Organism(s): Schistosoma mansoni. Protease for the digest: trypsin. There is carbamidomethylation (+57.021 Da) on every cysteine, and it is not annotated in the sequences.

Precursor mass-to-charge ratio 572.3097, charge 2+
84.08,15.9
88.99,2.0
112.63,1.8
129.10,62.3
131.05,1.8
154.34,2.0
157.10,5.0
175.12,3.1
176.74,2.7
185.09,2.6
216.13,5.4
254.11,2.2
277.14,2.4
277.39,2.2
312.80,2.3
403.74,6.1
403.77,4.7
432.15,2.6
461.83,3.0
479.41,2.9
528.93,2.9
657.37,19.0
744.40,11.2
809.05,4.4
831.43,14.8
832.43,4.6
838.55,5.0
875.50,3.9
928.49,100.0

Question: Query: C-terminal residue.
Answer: Arginine, symbol R.

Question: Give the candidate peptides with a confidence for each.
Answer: SKPSSPSNAIR
Conf.: 0.99
Other candidates: nothing close

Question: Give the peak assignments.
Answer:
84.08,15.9 K-NH3 immonium
88.99,2.0 ?
112.63,1.8 ?
129.10,62.3 ?
131.05,1.8 ?
154.34,2.0 ?
157.10,5.0 int(PS-CO)
175.12,3.1 y1+
176.74,2.7 ?
185.09,2.6 int(PS)
216.13,5.4 b2+
254.11,2.2 ?
277.14,2.4 ?
277.39,2.2 ?
312.80,2.3 ?
403.74,6.1 ?
403.77,4.7 ?
432.15,2.6 ?
461.83,3.0 ?
479.41,2.9 ?
528.93,2.9 ?
657.37,19.0 y6+
744.40,11.2 y7+
809.05,4.4 ?
831.43,14.8 y8+
832.43,4.6 ?
838.55,5.0 ?
875.50,3.9 ?
928.49,100.0 y9+

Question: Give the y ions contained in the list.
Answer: y1, y6, y7, y8 and y9.

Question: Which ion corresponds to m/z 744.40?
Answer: Peak m/z 744.40 -> y7+: the last 7 residues (SPSNAIR), charge 1+.

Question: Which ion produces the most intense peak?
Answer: The peak at m/z 928.49 is assigned to y9+, which represents the last 9 residues (PSSPSNAIR), charge 1+.